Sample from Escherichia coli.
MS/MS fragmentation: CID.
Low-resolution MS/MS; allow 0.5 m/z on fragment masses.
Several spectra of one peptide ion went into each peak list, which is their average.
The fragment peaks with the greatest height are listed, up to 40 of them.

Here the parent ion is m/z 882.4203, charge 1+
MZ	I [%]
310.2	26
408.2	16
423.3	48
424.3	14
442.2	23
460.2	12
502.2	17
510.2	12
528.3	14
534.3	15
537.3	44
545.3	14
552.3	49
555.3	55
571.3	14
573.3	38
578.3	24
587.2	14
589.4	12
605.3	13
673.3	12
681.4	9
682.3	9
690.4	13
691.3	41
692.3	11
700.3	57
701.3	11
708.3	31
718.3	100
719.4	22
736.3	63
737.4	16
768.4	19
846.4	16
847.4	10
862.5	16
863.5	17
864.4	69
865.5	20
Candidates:
1. GGSEELYK (confident, 99%)
Modified residues: none
Calculated monoisotopic mass: 881.4131 Da
Share of listed intensity explained: 60%
From protein: Serine hydroxymethyltransferase (glyA, P0A825)
Species: Escherichia coli
Order not fixed by the main ion series: none
Assigned peaks: y2 at 310.2 | y3 at 423.3 | y4 at 552.3 | y5 at 681.4 | y6 at 768.4 | b5 at 460.2 | b6 at 573.3 | b7 at 736.3 | y4-H2O at 534.3 | b5-H2O at 442.2 | b6-H2O at 555.3 | b7-H2O at 718.3 | a6 at 545.3 | a7 at 708.3 | p-H2O at 864.4 | y3 iso1 at 424.3 | b7-H2O iso1 at 719.4 | b7 iso1 at 737.4